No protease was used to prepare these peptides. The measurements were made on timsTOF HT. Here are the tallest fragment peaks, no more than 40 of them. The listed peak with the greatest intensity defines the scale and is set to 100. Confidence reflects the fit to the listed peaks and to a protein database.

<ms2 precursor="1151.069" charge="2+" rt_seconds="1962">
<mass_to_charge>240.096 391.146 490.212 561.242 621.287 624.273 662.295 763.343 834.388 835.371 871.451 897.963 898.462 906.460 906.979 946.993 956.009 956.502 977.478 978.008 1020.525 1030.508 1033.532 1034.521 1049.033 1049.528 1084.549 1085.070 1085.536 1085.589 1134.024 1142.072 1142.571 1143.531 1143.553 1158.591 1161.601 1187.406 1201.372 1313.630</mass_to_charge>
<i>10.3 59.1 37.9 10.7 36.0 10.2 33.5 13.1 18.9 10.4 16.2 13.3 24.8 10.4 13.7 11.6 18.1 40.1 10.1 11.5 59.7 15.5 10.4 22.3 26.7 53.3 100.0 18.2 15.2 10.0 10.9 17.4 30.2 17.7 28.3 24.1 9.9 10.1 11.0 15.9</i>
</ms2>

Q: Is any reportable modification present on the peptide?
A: No, none to report.

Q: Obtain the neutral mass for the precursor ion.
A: That works out to 2300.123 Da: (m/z − 1.00728) × 2.

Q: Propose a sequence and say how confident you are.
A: AYLSEGPYYVKPVATTAVEGAD
Probability correct: 99%

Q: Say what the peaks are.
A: 391.146 (y4) | 490.212 (y5 +V) | 561.242 (y6 +A) | 662.295 (y7 +T) | 763.343 (y8 +T) | 834.388 (y9 +A) | 1030.508 (y11 +PV) | 1158.591 (y12 +K) | 977.478 (y19(2+)) | 621.287 (b6) | 1143.531 (b10) | 906.460 (b17(2+)) | 956.009 (b18(2+) +V) | 1020.525 (b19(2+) +E) | 1049.033 (b20(2+) +G) | 1084.549 (b21(2+) +A) | 897.963 (b17-NH3(2+)) | 946.993 (b18-H2O(2+)) | 1142.072 (prec-H2O(2+)) | 1142.571 (prec-NH3(2+)) | 898.462 (b17-NH3(2+) iso1) | 956.502 (b18(2+) iso1) | 1049.528 (b20(2+) iso1)